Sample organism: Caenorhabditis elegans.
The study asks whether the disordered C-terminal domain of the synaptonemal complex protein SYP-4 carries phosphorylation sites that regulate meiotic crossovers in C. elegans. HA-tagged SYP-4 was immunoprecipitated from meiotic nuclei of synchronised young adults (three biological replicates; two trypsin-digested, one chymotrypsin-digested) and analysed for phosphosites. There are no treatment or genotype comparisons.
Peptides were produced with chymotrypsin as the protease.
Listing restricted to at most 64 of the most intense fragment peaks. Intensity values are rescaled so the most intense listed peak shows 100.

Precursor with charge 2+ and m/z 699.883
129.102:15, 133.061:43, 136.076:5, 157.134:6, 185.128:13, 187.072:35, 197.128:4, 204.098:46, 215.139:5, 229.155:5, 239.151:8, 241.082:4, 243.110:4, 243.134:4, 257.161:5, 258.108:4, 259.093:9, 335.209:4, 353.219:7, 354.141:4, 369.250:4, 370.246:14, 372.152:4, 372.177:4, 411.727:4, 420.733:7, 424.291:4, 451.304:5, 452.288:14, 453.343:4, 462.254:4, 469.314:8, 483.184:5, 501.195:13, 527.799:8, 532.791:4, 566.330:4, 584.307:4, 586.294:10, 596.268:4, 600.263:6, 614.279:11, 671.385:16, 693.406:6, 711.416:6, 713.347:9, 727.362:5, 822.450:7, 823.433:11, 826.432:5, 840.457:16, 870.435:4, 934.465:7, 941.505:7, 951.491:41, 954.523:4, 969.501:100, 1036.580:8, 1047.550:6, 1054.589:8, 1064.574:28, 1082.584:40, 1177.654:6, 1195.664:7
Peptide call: QKLVGGGAEEIIAN (0.99)
Modified residues: none; Intensity explained: 75%; Backbone bonds with an ion: 9 of 13; Protein match: Disorganized muscle protein 1 (dim-1, Q18066); Protein positions: 456-469; Organism: Caenorhabditis elegans; Specificity: one end was not made by the enzyme; Residues whose order the peaks leave open: Q1-K2, G5-A8
Peak labels:
m/z 133.061: y1
m/z 157.134: internal IA-CO
m/z 185.128: internal IA
m/z 187.072: y2-NH3
m/z 204.098: y2
m/z 215.139: internal EI-CO
m/z 239.151: b2-H2O
m/z 241.082: internal EE-H2O
m/z 243.110: internal GGGA
m/z 243.134: internal EI
m/z 257.161: b2
m/z 258.108: internal GAE
m/z 259.093: internal EE
m/z 353.219: b3-NH3
m/z 370.246: b3
m/z 372.177: internal EEI
m/z 411.727: b9-H2O^2
m/z 420.733: b9^2
m/z 451.304: b4-H2O
m/z 452.288: b4-NH3
m/z 469.314: b4
m/z 532.791: b11-H2O^2
m/z 566.330: b6-NH3
m/z 693.406: b8-H2O
m/z 711.416: b8
m/z 822.450: b9-H2O
m/z 823.433: b9-NH3
m/z 840.457: b9
m/z 941.505: a10
m/z 951.491: b10-H2O
m/z 969.501: b10
m/z 1054.589: a11
m/z 1064.574: b11-H2O
m/z 1082.584: b11
m/z 1177.654: b12-H2O
m/z 1195.664: b12